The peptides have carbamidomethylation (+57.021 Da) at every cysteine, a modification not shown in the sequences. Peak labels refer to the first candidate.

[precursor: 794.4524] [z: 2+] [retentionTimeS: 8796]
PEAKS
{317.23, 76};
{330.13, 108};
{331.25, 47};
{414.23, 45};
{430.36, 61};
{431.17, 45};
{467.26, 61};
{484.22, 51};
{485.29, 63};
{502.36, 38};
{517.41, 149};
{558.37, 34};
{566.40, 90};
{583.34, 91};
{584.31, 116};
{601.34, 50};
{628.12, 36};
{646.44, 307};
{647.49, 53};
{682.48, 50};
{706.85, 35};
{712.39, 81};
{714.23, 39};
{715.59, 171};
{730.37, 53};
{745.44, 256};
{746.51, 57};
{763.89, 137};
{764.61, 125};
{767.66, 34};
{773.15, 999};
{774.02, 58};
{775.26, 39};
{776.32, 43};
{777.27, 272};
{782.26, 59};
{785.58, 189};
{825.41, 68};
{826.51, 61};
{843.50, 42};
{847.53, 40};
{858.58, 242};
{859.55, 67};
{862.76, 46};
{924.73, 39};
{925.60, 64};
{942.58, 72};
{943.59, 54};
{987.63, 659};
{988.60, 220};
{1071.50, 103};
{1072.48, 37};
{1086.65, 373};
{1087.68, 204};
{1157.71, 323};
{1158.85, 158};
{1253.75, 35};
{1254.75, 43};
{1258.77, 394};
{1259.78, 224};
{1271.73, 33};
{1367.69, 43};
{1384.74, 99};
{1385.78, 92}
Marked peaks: 317.23 -> y3, 430.36 -> y4, 517.41 -> y5, 646.44 -> y6, 745.44 -> y7, 858.58 -> y8, 987.63 -> y9, 1086.65 -> y10, 1157.71 -> y11, 1258.77 -> y12, 715.59 -> y13++, 330.13 -> b3, 502.36 -> b5, 601.34 -> b6, 730.37 -> b7, 843.50 -> b8, 942.58 -> b9, 1071.50 -> b10, 1271.73 -> b12, 1384.74 -> b13, 414.23 -> b4-NH3, 484.22 -> b5-H2O, 485.29 -> b5-NH3, 583.34 -> b6-H2O, 584.31 -> b6-NH3, 712.39 -> b7-H2O, 825.41 -> b8-H2O, 925.60 -> b9-NH3, 1253.75 -> b12-H2O, 1254.75 -> b12-NH3, 1367.69 -> b13-NH3, 785.58 -> prec-H2O++, 647.49 -> y6 iso1, 746.51 -> y7 iso1, 859.55 -> y8 iso1, 943.59 -> b9 iso1, 988.60 -> y9 iso1, 1072.48 -> b10 iso1, 1087.68 -> y10 iso1, 1158.85 -> y11 iso1, 1259.78 -> y12 iso1, 1385.78 -> b13 iso1
Suggested sequence: TGK[Carbamyl]TAVELVESLLGK (fairly high)
Calculated mass: 1586.8879 Da
Error: +1.5 ppm
Bond coverage: 12 of 14
Neutral mass: 1586.890 Da
Residues the ladder does not order: T1-G2, G14-K15

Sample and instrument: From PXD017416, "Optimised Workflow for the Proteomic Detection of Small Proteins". The sample analysed here came from Bacillus subtilis subsp. subtilis str. 168. Experimental condition: strain: 168 trp+; material: cells; extract: Lys-C digest; method: LTQ Orbitrap Elite, CID. Fragmentation type: CID. Fragment tolerance: 0.5 m/z.